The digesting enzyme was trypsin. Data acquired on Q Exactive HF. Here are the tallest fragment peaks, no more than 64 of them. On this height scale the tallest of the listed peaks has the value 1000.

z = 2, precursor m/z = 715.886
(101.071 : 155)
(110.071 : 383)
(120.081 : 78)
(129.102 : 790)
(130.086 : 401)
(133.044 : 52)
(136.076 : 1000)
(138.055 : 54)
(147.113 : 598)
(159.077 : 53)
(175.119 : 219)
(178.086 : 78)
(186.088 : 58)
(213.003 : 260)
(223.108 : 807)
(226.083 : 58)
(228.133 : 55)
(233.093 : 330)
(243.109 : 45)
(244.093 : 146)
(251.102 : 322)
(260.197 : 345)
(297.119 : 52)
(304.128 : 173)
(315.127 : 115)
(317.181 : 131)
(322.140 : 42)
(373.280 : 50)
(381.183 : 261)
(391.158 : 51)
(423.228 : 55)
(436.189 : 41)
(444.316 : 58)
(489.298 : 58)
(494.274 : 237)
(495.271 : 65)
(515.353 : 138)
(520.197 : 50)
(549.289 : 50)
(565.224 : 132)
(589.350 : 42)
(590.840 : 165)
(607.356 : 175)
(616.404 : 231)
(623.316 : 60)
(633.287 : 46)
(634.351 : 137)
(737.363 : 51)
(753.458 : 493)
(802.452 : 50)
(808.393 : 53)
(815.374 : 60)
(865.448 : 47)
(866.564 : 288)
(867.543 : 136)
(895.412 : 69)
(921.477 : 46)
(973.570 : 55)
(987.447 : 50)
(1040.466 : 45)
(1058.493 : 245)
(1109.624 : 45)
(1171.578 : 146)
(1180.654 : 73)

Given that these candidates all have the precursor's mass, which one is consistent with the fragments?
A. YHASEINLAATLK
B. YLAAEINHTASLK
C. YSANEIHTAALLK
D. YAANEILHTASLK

The answer is C, YSANEIHTAALLK. How many b and y ions match? 6 for A, 4 for B, 19 for C and 4 for D.

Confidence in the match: 0.99
Peak assignments: 110.071 = H immonium | 129.102 = y1-H2O+ | 130.086 = y1-NH3+ | 136.076 = Y immonium | 147.113 = y1+ | 159.077 = int SA | 186.088 = int AN | 223.108 = a2+ | 226.083 = int NE-H2O | 233.093 = b2-H2O+ | 244.093 = int NE | 251.102 = b2+ | 260.197 = y2+ | 297.119 = int ANE-H2O | 304.128 = b3-H2O+ | 315.127 = int ANE | 322.140 = b3+ | 373.280 = y3+ | 436.189 = b4+ | 444.316 = y4+ | 489.298 = y9-H2O++ | 515.353 = y5+ | 565.224 = b5+ | 590.840 = y11++ | 616.404 = y6+ | 634.351 = y12++ | 753.458 = y7+ | 815.374 = b7+ | 987.447 = b9+ | 1040.466 = b10-H2O+ | 1058.493 = b10+ | 1109.624 = y10+ | 1171.578 = b11+ | 1180.654 = y11+